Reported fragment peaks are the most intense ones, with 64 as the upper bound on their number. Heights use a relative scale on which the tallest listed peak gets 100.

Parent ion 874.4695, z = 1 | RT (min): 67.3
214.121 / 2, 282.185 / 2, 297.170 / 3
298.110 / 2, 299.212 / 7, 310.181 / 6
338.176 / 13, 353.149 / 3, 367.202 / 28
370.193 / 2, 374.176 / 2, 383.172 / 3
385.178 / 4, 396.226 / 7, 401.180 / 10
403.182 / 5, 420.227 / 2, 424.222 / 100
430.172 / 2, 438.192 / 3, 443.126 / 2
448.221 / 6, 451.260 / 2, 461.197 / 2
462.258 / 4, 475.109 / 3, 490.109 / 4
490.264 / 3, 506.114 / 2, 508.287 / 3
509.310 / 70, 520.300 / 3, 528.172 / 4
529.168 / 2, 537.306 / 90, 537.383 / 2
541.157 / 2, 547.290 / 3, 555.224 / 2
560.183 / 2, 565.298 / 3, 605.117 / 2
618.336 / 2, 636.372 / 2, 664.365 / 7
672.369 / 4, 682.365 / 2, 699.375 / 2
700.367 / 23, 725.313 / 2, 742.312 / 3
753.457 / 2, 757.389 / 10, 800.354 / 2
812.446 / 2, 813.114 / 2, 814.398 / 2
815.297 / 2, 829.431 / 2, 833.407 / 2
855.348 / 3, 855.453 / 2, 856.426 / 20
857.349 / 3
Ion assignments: y3 +YGV at 338.18 | y4 +I at 451.26 | y5 +G at 508.29 | y6 +G at 565.30 | y7 +V at 664.37 | b3 +[Gln->pyro-Glu]-QVV at 310.18 | b4 +G at 367.20 | b5 +G at 424.22 | b6 +I at 537.31 | b7 +Y at 700.37 | b8 +G at 757.39 | b6-NH3 at 520.30 | b7-H2O at 682.37 | a3 at 282.19 | a5 at 396.23 | a6 at 509.31 | a7 at 672.37 | int(VGG) at 214.12
Top candidate: [Gln->pyro-Glu]-QVVGGIYGV
Assignment confidence: almost certain
Precursor mass error: +3.0 ppm; Bond coverage: 7 of 8; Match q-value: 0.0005; Protein's organism: Homo sapiens; Precursor neutral mass: 873.462 Da

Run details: The sample was obtained from Homo sapiens. The sample: material: pancreatic islets; clinical group: non-diabetic donor; treatment: none (untreated); extract: HLA class I-bound peptides (W6/32 immunoprecipitation). No protease digestion was performed before the peptides were measured. Mass spectrometer: timsTOF SCP.